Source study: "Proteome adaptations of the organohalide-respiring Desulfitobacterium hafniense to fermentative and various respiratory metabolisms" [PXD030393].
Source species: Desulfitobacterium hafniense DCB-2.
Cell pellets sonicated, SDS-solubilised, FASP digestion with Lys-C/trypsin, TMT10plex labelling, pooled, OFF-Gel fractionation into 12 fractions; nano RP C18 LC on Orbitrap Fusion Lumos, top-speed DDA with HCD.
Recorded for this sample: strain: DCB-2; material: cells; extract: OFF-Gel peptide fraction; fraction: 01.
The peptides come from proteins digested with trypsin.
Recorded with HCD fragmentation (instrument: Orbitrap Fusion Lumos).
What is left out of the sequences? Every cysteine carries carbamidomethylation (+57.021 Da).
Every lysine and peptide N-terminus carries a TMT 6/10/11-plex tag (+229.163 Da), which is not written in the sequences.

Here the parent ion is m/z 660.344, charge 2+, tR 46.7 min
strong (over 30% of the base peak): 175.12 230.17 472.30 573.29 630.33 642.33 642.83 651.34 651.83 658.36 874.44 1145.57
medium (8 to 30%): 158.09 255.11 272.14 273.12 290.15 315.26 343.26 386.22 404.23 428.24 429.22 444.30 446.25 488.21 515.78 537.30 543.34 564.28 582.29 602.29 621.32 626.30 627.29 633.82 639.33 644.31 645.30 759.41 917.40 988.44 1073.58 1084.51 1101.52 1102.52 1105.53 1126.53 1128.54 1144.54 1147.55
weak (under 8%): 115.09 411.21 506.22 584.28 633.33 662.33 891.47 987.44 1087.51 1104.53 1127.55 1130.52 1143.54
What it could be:
#1 IEADTDRDR (confidence 0.99)
Chemical formula: C50[13C]4H91N16[15N]O21 | Intensity explained: 62% | Bonds covered: 8 of 8 | Protein match: ATP-dependent Clp protease proteolytic subunit 2 (clpP2, Q24S49) | Residues: 169-177 | Organism: Desulfitobacterium hafniense | Order not fixed by the main ion series: none
Fragment ions:
ion	m/z
y1-NH3	158.09
y1	175.12
whole tag	230.17
y2-H2O	272.14
y2-NH3	273.12
y2	290.15
a1	315.26
b1	343.26
y3-H2O	428.24
y3-NH3	429.22
a2	444.30
y3	446.25
b2	472.30
internal DTDR	488.21
b7^2	515.78
b3	543.34
b8-H2O^2	564.28
b8^2	573.29
y5-H2O	644.31
y5-NH3	645.30
precursor-H2O^2	651.34
precursor-NH3^2	651.83
b4	658.36
y5	662.33
b5	759.41
b6	874.44
b8-NH3	1128.54
b8	1145.57